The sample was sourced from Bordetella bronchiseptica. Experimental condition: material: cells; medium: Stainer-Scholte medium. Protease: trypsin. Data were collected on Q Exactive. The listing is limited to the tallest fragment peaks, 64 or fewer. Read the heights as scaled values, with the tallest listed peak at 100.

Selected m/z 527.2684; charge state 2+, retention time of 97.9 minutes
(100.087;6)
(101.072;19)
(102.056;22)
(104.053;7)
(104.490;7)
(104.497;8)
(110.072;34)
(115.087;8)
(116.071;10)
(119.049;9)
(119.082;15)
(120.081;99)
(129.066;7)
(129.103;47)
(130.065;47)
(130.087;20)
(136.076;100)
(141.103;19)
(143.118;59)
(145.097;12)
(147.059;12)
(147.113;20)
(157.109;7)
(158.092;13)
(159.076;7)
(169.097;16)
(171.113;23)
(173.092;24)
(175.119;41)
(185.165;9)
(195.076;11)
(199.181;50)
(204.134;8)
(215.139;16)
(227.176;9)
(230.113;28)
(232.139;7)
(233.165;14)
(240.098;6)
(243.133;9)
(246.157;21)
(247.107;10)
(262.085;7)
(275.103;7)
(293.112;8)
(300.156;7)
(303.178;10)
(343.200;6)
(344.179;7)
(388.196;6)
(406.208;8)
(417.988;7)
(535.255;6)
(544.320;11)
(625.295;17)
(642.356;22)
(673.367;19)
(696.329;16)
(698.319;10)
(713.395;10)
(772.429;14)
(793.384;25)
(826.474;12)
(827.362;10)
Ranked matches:
* LLEYEQMK 99%
Chemical formula: C47H76N10O15S | Calculated mass: 1052.5212 Da | Intensity explained: 28% | Bonds covered: 5 of 7 | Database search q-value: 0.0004 | Source protein: Segregation and condensation protein A (scpA, A0ABR4RJ42) | Species: Bordetella bronchiseptica
Fragment ions:
imm Q	101.072
imm E	102.056
imm M	104.053
y1-18	129.103
y1-17	130.087
imm Y	136.076
y1	147.113
a2	199.181
b2	227.176
y3	406.208
y4	535.255
y5	698.319
y6	827.362